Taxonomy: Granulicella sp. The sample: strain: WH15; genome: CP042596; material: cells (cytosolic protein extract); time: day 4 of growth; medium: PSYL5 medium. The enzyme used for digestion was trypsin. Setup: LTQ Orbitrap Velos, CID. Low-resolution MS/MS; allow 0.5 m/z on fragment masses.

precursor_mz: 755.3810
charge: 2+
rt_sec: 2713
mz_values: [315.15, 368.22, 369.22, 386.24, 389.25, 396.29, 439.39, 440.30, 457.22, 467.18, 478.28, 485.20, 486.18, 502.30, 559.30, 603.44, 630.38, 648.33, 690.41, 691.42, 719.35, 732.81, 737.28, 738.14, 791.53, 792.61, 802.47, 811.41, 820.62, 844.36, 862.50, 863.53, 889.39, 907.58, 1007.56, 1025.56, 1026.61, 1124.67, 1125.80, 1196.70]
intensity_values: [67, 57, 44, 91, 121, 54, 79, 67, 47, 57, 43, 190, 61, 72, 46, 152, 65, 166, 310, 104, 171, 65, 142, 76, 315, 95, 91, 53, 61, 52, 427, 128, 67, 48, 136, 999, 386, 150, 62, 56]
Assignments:
* 389.25 = y3
* 502.30 = y4
* 603.44 = y5
* 690.41 = y6
* 791.53 = y7
* 396.29 = y7++
* 862.50 = y8
* 1025.56 = y9
* 1124.67 = y10
* 315.15 = b4
* 386.24 = b5
* 485.20 = b6
* 648.33 = b7
* 719.35 = b8
* 907.58 = b10
* 1007.56 = y9-H2O
* 368.22 = b5-H2O
* 467.18 = b6-H2O
* 630.38 = b7-H2O
* 802.47 = b9-H2O
* 889.39 = b10-H2O
* 457.22 = a6
* 486.18 = b6 iso1
* 691.42 = y6 iso1
* 792.61 = y7 iso1
* 863.53 = y8 iso1
* 1026.61 = y9 iso1
* 1125.80 = y10 iso1
Likeliest peptide: AGADAVYATSTIVDR
Probability: 99%
Modifications: none | Molecular formula: C64H104N18O24 | Calculated monoisotopic mass: 1508.7471 Da | Share of listed intensity explained: 86% | Bonds covered: 9 of 14 | Observed mass: 1508.747 Da | Order not shown by the fragments: A1-D4, V13-R15